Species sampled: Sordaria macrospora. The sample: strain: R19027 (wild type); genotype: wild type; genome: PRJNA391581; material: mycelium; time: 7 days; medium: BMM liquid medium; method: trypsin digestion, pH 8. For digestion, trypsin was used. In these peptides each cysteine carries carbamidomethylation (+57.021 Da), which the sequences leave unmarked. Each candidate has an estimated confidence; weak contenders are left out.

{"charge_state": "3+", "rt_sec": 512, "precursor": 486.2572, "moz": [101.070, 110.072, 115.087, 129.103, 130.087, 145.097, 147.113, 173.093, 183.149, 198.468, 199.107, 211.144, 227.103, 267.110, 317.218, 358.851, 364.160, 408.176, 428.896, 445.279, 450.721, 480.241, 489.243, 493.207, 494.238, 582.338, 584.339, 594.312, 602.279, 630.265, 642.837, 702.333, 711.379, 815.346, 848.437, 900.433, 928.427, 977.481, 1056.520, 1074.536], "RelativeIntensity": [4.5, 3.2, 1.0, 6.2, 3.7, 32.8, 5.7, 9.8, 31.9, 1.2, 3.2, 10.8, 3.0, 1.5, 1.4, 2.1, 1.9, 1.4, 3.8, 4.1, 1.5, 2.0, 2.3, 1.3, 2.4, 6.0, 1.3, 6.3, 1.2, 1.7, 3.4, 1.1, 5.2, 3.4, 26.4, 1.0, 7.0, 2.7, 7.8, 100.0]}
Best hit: TAPLPEHEHGAGIK
Estimated probability: 99%
Next best: none in contention
Formula: C64H101N19O20
Calculated mass: 1455.7470 Da
Mass error: +1.9 ppm
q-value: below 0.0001
Precursor neutral mass: 1455.750 Da
Explained peaks: 110.072 = imm(H) | 129.103 = y1-H2O | 130.087 = y1-NH3 | 145.097 = a2 | 147.113 = y1 | 173.093 = b2 | 183.149 = int. PL-CO | 199.107 = int. PE-CO | 211.144 = int. PL | 227.103 = int. PE | 267.110 = int. EH | 317.218 = y3 | 364.160 = int. PEH | 428.896 = y12+++ | 445.279 = y5 | 480.241 = y9-H2O++ | 489.243 = y9++ | 493.207 = int. PEHE | 582.338 = y6 | 594.312 = y11++ | 630.265 = int. PEHEH | 642.837 = y12++ | 711.379 = y7 | 848.437 = y8 | 977.481 = y9 | 1056.520 = y10-H2O | 1074.536 = y10